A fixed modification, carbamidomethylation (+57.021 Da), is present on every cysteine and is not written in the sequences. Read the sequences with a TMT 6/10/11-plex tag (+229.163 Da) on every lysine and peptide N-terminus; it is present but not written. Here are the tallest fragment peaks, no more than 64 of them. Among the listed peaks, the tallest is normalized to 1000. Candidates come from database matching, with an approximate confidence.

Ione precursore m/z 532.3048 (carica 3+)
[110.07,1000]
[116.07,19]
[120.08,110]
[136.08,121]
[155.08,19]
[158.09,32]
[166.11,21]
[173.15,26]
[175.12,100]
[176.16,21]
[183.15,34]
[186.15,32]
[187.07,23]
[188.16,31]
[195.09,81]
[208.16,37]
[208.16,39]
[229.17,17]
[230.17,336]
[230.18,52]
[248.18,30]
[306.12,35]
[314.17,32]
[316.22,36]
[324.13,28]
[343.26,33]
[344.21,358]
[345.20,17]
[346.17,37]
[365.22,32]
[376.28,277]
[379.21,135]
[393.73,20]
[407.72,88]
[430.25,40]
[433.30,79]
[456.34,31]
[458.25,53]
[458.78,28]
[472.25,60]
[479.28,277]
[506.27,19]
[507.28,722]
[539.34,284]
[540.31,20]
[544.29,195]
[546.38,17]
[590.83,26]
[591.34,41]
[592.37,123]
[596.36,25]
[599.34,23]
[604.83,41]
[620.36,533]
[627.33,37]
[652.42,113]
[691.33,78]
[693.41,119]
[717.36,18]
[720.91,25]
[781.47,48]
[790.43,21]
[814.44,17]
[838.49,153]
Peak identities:
376.28: y1 +K
539.34: y2 +Y
652.42: y3 +L
781.47: y4 +E
838.49: y5 +G
344.21: b1 +N
507.28: b2 +Y
620.36: b3 +I
379.21: b4(2+) +H
814.44: b5 +G
407.72: b5(2+)
472.25: b6(2+) +E
316.22: a1
479.28: a2
592.37: a3
187.07: internal GE
195.09: internal HG
306.12: internal HGE-H2O
324.13: internal HGE
110.07: Imm-H
136.08: Imm-Y
230.17: tag ion
Best hit: NYIHGELYK
Probability correct: 0.99
Explained intensity: 74%; Cleavages seen: 8 of 8; Order taken from the database: none

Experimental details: The sample under study is from Homo sapiens. Sample conditions: run type: fraction series; material: cells; fraction: 4. Cleaved with trypsin. How were the spectra acquired? On Q Exactive HF, using HCD.